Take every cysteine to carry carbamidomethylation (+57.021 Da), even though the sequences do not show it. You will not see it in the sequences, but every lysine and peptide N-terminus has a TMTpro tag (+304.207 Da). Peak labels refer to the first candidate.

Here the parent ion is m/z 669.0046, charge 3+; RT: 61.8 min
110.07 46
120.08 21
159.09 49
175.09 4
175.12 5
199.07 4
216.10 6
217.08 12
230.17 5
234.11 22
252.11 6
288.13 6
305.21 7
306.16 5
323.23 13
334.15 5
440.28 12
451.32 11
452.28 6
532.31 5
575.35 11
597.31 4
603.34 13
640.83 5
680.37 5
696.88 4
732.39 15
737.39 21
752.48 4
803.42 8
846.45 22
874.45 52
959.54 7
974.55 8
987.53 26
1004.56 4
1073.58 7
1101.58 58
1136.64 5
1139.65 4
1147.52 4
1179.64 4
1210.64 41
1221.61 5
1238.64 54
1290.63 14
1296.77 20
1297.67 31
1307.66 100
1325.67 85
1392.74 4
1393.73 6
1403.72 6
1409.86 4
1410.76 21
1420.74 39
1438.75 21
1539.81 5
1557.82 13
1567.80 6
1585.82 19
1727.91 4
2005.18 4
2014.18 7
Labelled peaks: 234.11 y2 | 452.28 b1 | 680.37 b4 | 737.39 b5 | 874.45 b6 | 987.53 b7 | 1101.58 b8 | 1238.64 b9 | 1325.67 b10 | 1438.75 b11 | 1585.82 b12 | 216.10 y2-H2O | 217.08 y2-NH3 | 1221.61 b9-NH3 | 1307.66 b10-H2O | 1420.74 b11-H2O | 1567.80 b12-H2O | 846.45 a6 | 959.54 a7 | 1073.58 a8 | 1210.64 a9 | 1297.67 a10 | 1410.76 a11 | 1557.82 a12 | 252.11 internal NH | 288.13 internal WT | 306.16 internal FW-CO | 334.15 internal FW | 110.07 Imm-H | 120.08 Imm-F | 159.09 Imm-W | 305.21 tag ion
Ranked matches:
- FNGGGHINHSIFWTN: secure, 99%
PTMs: only the fixed ones | Molecular formula: C86[13C]7H130N24[15N]2O24 | Mass error: -0.4 ppm | Organism: Rattus norvegicus | Precursor neutral mass: 2003.992 Da | Order not shown by the fragments: N2-G4, T14-N15

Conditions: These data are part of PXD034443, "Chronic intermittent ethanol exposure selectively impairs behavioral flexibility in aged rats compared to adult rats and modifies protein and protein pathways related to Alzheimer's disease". Sample source (organism): Rattus norvegicus. Conditions of this sample: material: hippocampus; time: aged (70 weeks old at start); tmt mix: ethanol gavage and water gavage rats; fraction: 12. Proteins were proteolysed with trypsin. The peptides were measured on Q Exactive HF.